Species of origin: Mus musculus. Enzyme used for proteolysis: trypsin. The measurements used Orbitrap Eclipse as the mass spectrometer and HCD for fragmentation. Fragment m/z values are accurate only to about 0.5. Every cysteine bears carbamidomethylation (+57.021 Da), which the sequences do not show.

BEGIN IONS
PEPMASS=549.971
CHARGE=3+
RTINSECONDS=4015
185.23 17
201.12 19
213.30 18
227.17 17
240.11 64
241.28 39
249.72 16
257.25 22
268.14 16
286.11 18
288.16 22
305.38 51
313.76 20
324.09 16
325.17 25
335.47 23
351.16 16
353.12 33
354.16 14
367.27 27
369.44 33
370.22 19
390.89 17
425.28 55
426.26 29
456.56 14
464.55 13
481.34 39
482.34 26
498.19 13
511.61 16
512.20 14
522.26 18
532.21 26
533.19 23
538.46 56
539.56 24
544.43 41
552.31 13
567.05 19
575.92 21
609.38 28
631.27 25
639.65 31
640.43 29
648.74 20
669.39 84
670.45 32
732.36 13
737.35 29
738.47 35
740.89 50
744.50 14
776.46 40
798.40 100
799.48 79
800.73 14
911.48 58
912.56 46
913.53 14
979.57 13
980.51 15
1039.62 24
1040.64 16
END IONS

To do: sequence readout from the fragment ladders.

Neutral precursor mass: 1646.891 Da, from m/z 549.971 at charge 3+.

We read the y series from the C-terminus, starting from water plus a proton (19.018):
y2 288.16: +269.14 = a mass that would fit L/I + R
y3 425.28: +137.12 = H
y4 538.46: +113.18 = L/I
y5 669.39: +130.93 = M
y6 798.40: +129.01 = E
y7 911.48: +113.08 = L/I
y8 1039.62: +128.14 = K/Q
Last y -> MH+ (whole peptide): 608.28 = residues not identified by this step

The b ladder begins at 1.007 (a proton) and is read from the N-terminus:
b ion 240.11: +239.10 = residues not identified by this step
b ion 353.12: +113.01 = L/I
b ion 609.38: +256.26 = tentatively K/Q + K/Q
b ion 979.57: +370.19 = residues not identified by this step

Putting the steps together: <239.10>L<256.26>(K/Q)LEMLH<269.14>. This is not a full sequence. Read L as L or I.

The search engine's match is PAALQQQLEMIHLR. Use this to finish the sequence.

PAA accounts for the 239.10 gap (calc. 239.127).
QQ accounts for the 256.26 gap (calc. 256.117).
LR accounts for the 269.14 gap (calc. 269.185).
Its calculated mass is 1646.893 Da, and the precursor gives 1646.891.

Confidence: 0.99
What each peak is:
mz,ion
213.30,y3^2+
240.11,b3
288.16,y2
325.17,a4
353.12,b4
369.44,b7^2+
425.28,y3
456.56,y7^2+
481.34,b5 or b9-H2O^2+
538.46,y4
539.56,y4 iso1
609.38,b6
669.39,y5
670.45,y5 iso1
737.35,b7 or b13^2+
740.89,y12^2+
798.40,y6
911.48,y7
979.57,b9
1039.62,y8
1040.64,y8 iso1